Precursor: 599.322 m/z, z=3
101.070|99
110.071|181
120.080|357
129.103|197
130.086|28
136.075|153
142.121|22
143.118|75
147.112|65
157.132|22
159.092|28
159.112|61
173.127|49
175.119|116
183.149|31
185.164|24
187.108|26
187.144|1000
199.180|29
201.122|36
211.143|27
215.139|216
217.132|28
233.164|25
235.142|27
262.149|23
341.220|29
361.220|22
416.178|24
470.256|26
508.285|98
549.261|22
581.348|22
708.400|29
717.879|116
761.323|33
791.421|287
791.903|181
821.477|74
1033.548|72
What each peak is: 175.119 y_1, 262.149 y_2, 361.220 y_3, 508.285 y_4, 708.400 y_6, 821.477 y_7, 1033.548 y_9, 717.879 y_12++, 791.421 y_13++, 215.139 b_2, 187.144 a_2, 159.112 int VS-CO, 173.127 int IS-CO, 187.108 int VS, 201.122 int IS, 549.261 int FNMR, 120.080 imm(F)
Peptide call: TLFNMRPDISLFVSR
P(correct): 0.99
Molecular formula: C81H130N22O22S
Matched intensity: 65%
Bonds covered: 9 of 14
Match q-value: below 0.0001
Observed mass: 1794.944 Da
Order not shown by the fragments: T1-L2, N4-R6, P7-D8, S10-L11

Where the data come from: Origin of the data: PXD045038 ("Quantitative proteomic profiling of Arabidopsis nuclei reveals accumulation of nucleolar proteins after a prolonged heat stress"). Taxon: Arabidopsis thaliana. Conditions of this sample: strain: Col-0; material: seedling nuclei; time: 15-day-old seedlings; medium: MS medium with 1% sucrose; extract: nuclear protein extract. Digestion was done with trypsin. The spectra were recorded on Q Exactive Plus.